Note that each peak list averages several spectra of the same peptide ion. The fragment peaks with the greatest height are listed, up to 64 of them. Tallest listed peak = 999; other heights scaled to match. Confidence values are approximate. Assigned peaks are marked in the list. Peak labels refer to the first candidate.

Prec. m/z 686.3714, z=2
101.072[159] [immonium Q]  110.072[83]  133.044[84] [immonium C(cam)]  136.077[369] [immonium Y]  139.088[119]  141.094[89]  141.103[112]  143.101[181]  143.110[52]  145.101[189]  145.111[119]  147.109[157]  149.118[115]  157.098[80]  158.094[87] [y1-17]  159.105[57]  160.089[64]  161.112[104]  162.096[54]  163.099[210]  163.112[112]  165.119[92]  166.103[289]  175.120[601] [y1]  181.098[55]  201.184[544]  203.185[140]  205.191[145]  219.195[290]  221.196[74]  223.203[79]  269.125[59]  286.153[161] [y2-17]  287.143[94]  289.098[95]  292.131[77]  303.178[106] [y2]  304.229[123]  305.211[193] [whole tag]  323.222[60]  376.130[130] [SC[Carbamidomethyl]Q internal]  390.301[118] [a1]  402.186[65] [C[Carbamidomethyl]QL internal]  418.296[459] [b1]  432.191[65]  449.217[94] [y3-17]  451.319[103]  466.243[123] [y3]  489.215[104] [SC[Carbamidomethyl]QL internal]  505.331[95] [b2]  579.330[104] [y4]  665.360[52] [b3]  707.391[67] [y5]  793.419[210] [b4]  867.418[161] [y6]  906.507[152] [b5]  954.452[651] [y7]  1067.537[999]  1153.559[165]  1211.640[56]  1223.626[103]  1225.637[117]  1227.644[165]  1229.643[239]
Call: [iTRAQ8plex]-LSC[Carbamidomethyl]QLYQR
Est. probability: 0.99
Explained intensity: 41%; From protein: Thymidylate synthase (thyA, P0A884); Location: 159-166; Species: Escherichia coli

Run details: The sample analysed here came from Escherichia coli. Fragment ions were generated by HCD.